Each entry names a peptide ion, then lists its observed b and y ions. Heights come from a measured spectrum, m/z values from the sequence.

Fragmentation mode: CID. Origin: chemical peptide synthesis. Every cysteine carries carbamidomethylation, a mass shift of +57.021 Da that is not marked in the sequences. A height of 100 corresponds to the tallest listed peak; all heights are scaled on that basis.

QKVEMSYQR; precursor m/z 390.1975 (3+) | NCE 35
<peaks>
129.084 | 10.27% <b2++>
152.092 | 1.75% <y2++>
175.119 | 10.82% <y1>
233.624 | 27.64% <y3++>
243.140 | 5.72% <b4++>
277.140 | 44.73% <y4++>
303.178 | 58.79% <y2>
308.660 | 56.10% <b5++>
342.660 | 34.81% <y5++>
352.176 | 29.44% <b6++>
356.229 | 10.26% <b3>
407.182 | 3.76% <y6++>
433.707 | 10.96% <b7++>
456.716 | 12.92% <y7++>
466.241 | 97.27% <y3>
485.272 | 10.22% <b4>
497.737 | 7.68% <b8++>
520.763 | 18.54% <y8++>
553.273 | 100.00% <y4>
616.312 | 8.64% <b5>
684.313 | 6.73% <y5>
703.344 | 7.42% <b6>
813.356 | 1.66% <y6>
866.408 | 1.05% <b7>
912.424 | 0.97% <y7>
</peaks>

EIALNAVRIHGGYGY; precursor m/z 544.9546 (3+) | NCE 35
<peaks>
182.081 | 25.76% <y1>
239.103 | 25.17% <y2>
243.134 | 1.87% <b2>
314.171 | 0.22% <b3>
327.138 | 0.53% <y6++>
402.166 | 7.67% <y3>
459.187 | 1.02% <y4>
461.730 | 6.16% <y8++>
511.264 | 7.10% <y9++>
516.209 | 3.11% <y5>
546.783 | 0.18% <y10++>
559.327 | 0.26% <b10++>
587.838 | 0.08% <b11++>
603.804 | 100.00% <y11++>
616.349 | 0.40% <b12++>
653.268 | 1.41% <y6>
660.346 | 36.45% <y12++>
695.865 | 40.26% <y13++>
697.881 | 2.65% <b13++>
726.391 | 4.90% <b14++>
752.407 | 0.31% <y14++>
766.352 | 0.67% <y7>
867.505 | 0.02% <b8>
922.453 | 0.21% <y8>
</peaks>

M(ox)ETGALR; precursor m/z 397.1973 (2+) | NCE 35
<peaks>
175.119 | 57.86% <y1>
259.158 | 33.54% <y5++>
277.085 | 53.56% <b2>
288.203 | 29.35% <y2>
359.240 | 16.50% <y3>
378.133 | 31.93% <b3>
416.262 | 44.92% <y4>
435.154 | 4.33% <b4>
506.192 | 7.24% <b5>
517.309 | 100.00% <y5>
619.276 | 12.87% <b6>
646.352 | 15.88% <y6>
</peaks>

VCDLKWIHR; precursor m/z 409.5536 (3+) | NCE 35
<peaks>
156.593 | 0.28% <y2++>
175.119 | 2.94% <y1>
213.135 | 0.78% <y3++>
260.106 | 7.92% <b2>
306.174 | 9.93% <y4++>
308.660 | 1.21% <b5++>
312.178 | 9.78% <y2>
370.222 | 4.23% <y5++>
375.133 | 13.18% <b3>
401.699 | 3.16% <b6++>
425.262 | 7.75% <y3>
426.764 | 36.38% <y6++>
458.241 | 1.38% <b7++>
484.277 | 63.72% <y7++>
488.217 | 3.49% <b4>
526.771 | 1.26% <b8++>
564.293 | 100.00% <y8++>
611.341 | 9.69% <y4>
616.312 | 1.72% <b5>
739.436 | 0.50% <y5>
802.392 | 1.47% <b6>
852.520 | 0.33% <y6>
915.476 | 0.48% <b7>
</peaks>

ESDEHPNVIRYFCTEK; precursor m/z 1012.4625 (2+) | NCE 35
<peaks>
332.109 | 0.20% <b3>
377.203 | 1.70% <y3>
461.151 | 0.41% <b4>
511.233 | 2.97% <b9++>
537.234 | 5.84% <y4>
589.283 | 0.56% <b10++>
598.210 | 11.71% <b5>
608.313 | 0.35% <y9++>
665.335 | 0.71% <y10++>
684.302 | 3.13% <y5>
713.861 | 10.60% <y11++>
744.349 | 1.35% <b12++>
782.390 | 19.13% <y12++>
809.306 | 2.87% <b7>
824.365 | 4.09% <b13++>
846.912 | 57.23% <y13++>
847.365 | 57.23% <y6>
874.888 | 4.49% <b14++>
904.425 | 7.49% <y14++>
908.374 | 6.54% <b8>
939.410 | 38.87% <b15++>
1003.467 | 100.00% <y7>
1021.458 | 2.39% <b9>
1116.551 | 7.21% <y8>
1177.560 | 3.90% <b10>
1215.619 | 2.87% <y9>
1329.662 | 2.46% <y10>
1340.623 | 2.22% <b11>
1426.715 | 39.75% <y11>
1487.691 | 6.35% <b12>
1563.774 | 0.69% <y12>
1647.722 | 1.45% <b13>
1692.816 | 0.09% <y13>
1748.770 | 0.27% <b14>
1877.812 | 0.67% <b15>
</peaks>

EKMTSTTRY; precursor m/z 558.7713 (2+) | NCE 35
<peaks>
182.081 | 0.83% <y1>
258.145 | 8.89% <b2>
289.136 | 0.27% <b5++>
314.158 | 0.19% <y5++>
338.182 | 4.80% <y2>
339.660 | 0.05% <b6++>
389.185 | 29.05% <b3>
390.184 | 2.93% <b7++>
430.203 | 1.77% <y7++>
439.230 | 11.57% <y3>
468.234 | 20.54% <b8++>
490.233 | 6.92% <b4>
494.250 | 26.56% <y8++>
540.278 | 60.45% <y4>
577.265 | 1.46% <b5>
627.310 | 49.98% <y5>
678.313 | 1.72% <b6>
728.357 | 75.39% <y6>
779.360 | 0.47% <b7>
859.398 | 100.00% <y7>
935.461 | 0.76% <b8>
987.493 | 0.37% <y8>
</peaks>

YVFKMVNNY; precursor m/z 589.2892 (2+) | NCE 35
<peaks>
182.081 | 3.83% <y1>
263.139 | 37.26% <b2>
296.124 | 8.59% <y2>
335.175 | 0.05% <b5++>
384.689 | 0.13% <y6++>
384.709 | 0.13% <b6++>
410.167 | 34.38% <y3>
410.207 | 34.38% <b3>
441.731 | 2.14% <b7++>
458.223 | 3.27% <y7++>
498.752 | 14.18% <b8++>
507.758 | 2.94% <y8++>
509.235 | 4.61% <y4>
538.302 | 5.76% <b4>
640.276 | 9.09% <y5>
669.343 | 6.99% <b5>
768.371 | 71.44% <y6>
768.411 | 71.44% <b6>
882.454 | 19.87% <b7>
915.439 | 100.00% <y7>
996.497 | 16.32% <b8>
1014.508 | 2.94% <y8>
</peaks>

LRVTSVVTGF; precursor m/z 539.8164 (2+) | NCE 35
<peaks>
166.086 | 15.66% <y1>
223.108 | 27.27% <y2>
270.192 | 1.57% <b2>
279.174 | 1.61% <b5++>
324.155 | 57.76% <y3>
369.261 | 2.47% <b3>
378.242 | 2.02% <b7++>
423.224 | 24.85% <y4>
428.766 | 10.68% <b8++>
457.277 | 21.28% <b9++>
470.309 | 5.64% <b4>
483.274 | 0.20% <y9++>
522.292 | 11.59% <y5>
557.341 | 3.03% <b5>
609.324 | 4.28% <y6>
656.409 | 32.01% <b6>
710.372 | 1.25% <y7>
755.477 | 100.00% <b7>
809.440 | 1.77% <y8>
856.525 | 49.95% <b8>
913.547 | 24.90% <b9>
</peaks>

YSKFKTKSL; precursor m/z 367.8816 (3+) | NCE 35
<peaks>
132.102 | 4.18% <y1>
174.118 | 0.54% <y3++>
190.102 | 0.31% <b3++>
219.134 | 5.31% <y2>
224.642 | 6.69% <y4++>
251.103 | 4.82% <b2>
263.637 | 1.70% <b4++>
327.684 | 11.75% <b5++>
347.229 | 16.63% <y3>
362.224 | 100.00% <y6++>
379.198 | 1.08% <b3>
426.271 | 17.70% <y7++>
442.255 | 17.08% <b7++>
448.277 | 11.16% <y4>
469.787 | 93.95% <y8++>
485.771 | 25.73% <b8++>
526.266 | 4.33% <b4>
576.372 | 0.94% <y5>
654.361 | 2.60% <b5>
723.440 | 4.62% <y6>
755.409 | 0.39% <b6>
</peaks>